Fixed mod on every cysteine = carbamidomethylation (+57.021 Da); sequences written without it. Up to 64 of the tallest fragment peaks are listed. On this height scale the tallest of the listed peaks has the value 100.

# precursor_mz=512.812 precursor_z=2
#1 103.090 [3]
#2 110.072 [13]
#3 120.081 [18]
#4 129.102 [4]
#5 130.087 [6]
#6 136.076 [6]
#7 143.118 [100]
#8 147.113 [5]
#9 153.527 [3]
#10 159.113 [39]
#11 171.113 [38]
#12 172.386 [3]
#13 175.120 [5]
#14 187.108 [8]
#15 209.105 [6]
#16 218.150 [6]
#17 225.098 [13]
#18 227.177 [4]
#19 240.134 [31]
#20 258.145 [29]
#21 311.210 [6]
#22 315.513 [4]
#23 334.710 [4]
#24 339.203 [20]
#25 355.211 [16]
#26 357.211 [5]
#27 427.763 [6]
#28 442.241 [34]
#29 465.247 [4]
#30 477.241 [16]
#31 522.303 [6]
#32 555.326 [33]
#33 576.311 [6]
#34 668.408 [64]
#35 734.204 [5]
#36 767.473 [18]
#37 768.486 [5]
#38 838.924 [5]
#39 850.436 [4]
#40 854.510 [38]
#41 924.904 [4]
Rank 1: GLSVLLSHAK
Chance of being right: 99%
PTMs: none | Chemical formula: C46H81N13O13 | Calculated monoisotopic mass: 1023.6077 Da | Intensity explained: 84% | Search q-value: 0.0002 | Protein's organism: Mus musculus | Order taken from the database: G1-L2
Peak assignments:
* 143.118 = a2
* 668.408 = y6
* 159.113 = internal SV-CO
* 854.510 = y8
* 171.113 = b2
* 442.241 = y4
* 555.326 = y5
* 240.134 = b3-H2O
* 258.145 = b3
* 339.203 = b4-H2O
* 767.473 = y7
* 355.211 = y3
* 110.072 = immonium H
* 225.098 = internal SH
* 187.108 = internal SV
* 218.150 = y2
* 427.763 = y8++
* 130.087 = y1-NH3
* 209.105 = internal HA
* 357.211 = b4
* 147.113 = y1
* 334.710 = y6++
* 227.177 = internal LL
* 129.102 = y1-H2O

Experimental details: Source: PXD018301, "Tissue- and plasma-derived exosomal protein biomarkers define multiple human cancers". The study covers Homo sapiens and Mus musculus. Sample details: strain: AsPC-1 (pancreatic cancer cell line); material: exosomes from cell culture supernatant; extract: sequential ultracentrifugation, tryptic digest. Digested with trypsin. Fragmentation method: HCD.